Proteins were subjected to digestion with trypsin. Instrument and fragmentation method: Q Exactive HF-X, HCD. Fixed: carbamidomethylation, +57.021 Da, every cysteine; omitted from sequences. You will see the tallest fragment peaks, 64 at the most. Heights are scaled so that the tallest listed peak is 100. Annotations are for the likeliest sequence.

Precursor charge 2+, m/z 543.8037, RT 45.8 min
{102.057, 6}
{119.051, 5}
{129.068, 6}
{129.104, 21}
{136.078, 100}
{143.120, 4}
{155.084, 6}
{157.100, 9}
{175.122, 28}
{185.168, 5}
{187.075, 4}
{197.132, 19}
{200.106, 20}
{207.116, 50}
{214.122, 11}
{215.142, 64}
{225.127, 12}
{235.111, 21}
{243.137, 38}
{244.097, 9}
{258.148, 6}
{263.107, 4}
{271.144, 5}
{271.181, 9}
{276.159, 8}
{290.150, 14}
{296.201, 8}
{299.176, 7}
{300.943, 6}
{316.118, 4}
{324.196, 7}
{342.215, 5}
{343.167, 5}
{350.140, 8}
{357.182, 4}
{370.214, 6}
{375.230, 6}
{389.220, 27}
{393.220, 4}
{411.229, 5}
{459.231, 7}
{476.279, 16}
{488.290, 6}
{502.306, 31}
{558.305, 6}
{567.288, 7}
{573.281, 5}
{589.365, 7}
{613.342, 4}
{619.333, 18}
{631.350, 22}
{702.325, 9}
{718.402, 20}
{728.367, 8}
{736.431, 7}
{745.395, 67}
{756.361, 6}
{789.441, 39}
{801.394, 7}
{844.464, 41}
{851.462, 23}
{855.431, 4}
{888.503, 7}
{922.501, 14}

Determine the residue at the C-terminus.
Arginine, R.

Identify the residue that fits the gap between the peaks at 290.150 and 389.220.
A gap of 99.070 fits valine (V), residue mass 99.068.

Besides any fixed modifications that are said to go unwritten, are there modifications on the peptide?
No, none to report.

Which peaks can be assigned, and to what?
y1 +R (175.12), y2 +D (290.15), y3 +V (389.22), y4 +L (502.31), y5 +E (631.35), y6 +N (745.40), y7 +V (844.46), b2 +EL (243.14), y5-H2O (613.34), y6-NH3 (728.37), b2-H2O (225.13), b3-H2O (324.20), b5-H2O (567.29), a1 (102.06), a2 (215.14), int(VNE) (343.17), int(NEL) (357.18)

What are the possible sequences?
1) ELVNELVDR (confidence 99%)
Another precursor seems to contribute: YADFITVEK [z=2] - b2 (235.11), y2 (276.16), b3 (350.14), y3 (375.23), y4 (476.28), y5 (589.37), y6 (736.43), y7 (851.46), y8 (922.50)